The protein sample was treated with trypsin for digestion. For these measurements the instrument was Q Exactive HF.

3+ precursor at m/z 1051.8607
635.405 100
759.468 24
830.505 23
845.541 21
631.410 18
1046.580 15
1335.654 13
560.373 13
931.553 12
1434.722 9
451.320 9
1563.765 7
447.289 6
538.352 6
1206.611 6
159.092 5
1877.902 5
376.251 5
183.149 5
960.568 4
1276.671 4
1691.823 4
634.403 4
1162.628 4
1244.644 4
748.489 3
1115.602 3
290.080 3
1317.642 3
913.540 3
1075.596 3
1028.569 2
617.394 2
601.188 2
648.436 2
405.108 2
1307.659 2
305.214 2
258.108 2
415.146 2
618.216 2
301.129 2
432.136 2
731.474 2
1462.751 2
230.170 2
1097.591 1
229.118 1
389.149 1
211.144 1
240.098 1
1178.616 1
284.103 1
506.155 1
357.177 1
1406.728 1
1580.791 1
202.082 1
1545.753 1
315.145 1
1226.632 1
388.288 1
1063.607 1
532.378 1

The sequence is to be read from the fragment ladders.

Charge 3+ and m/z 1051.8607 put the neutral mass of the precursor at 3152.560 Da.

y ladder, read from the C-terminal end, beginning with water plus a proton (19.018):
y1 451.320: +432.302 = K(+304.21)
y2 538.352: +87.032 = S
y3 635.405: +97.053 = P
y4 748.489: +113.084 = L/I
y5 845.541: +97.052 = P
y6 960.568: +115.027 = D
y7 1075.596: +115.028 = D
y8 1162.628: +87.032 = S
y9 1276.671: +114.043 = N
y10 1462.751: +186.080 = W
Last y -> MH+ (whole peptide): 1690.82 = an open gap

b ions: N-terminus first, starting mass one proton (1.007):
b1 376.251: +375.244 = A with the terminal +304.21
b2 447.289: +71.038 = A
b3 560.373: +113.084 = L/I
b4 631.410: +71.037 = A
b5 759.468: +128.058 = Q
b6 830.505: +71.037 = A
b7 931.553: +101.048 = T
b8 1046.580: +115.027 = D
b9 1206.611: +160.031 = C(+57.02)
b10 1335.654: +129.043 = E
b11 1434.722: +99.068 = V
b12 1563.765: +129.043 = E
b13 1691.823: +128.058 = Q
b14 1877.902: +186.079 = W

The peptide in the match is [TMTpro]-AALAQATDC[Carbamidomethyl]EVEQWNSDDPIPSK[TMTpro], at 3152.558 Da by calculation. The ladders do not distinguish L from I.

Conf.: 99%
What each peak is: 635.405 [y3], 759.468 [b5], 830.505 [b6], 845.541 [y5], 631.410 [b4], 1046.580 [b8], 1335.654 [b10], 560.373 [b3], 931.553 [b7], 1434.722 [b11], 451.320 [y1], 1563.765 [b12], 447.289 [b2], 538.352 [y2], 1206.611 [b9], 159.092 [imm. W], 1877.902 [b14], 376.251 [b1], 183.149 [internal PI-CO], 960.568 [y6], 1276.671 [y9], 1691.823 [b13], 1162.628 [y8], 748.489 [y4], 290.080 [internal C[Carbamidomethyl]E], 1317.642 [b10-H2O], 913.540 [b7-H2O], 1075.596 [y7], 1028.569 [b8-H2O], 617.394 [y3-H2O], 405.108 [internal DC[Carbamidomethyl]E], 1307.659 [a10], 305.214 [cleaved tag], 258.108 [internal EQ], 415.146 [internal SDDP], 301.129 [internal WN], 432.136 [internal NSDD], 731.474 [a5], 1462.751 [y10], 229.118 [internal EV], 389.149 [internal C[Carbamidomethyl]EV], 211.144 [internal PI], 240.098 [internal EQ-H2O], 1178.616 [a9], 506.155 [internal TDC[Carbamidomethyl]E], 357.177 [internal VEQ], 1406.728 [a11], 202.082 [internal NS], 1545.753 [b12-H2O], 315.145 [internal QW], 532.378 [a3]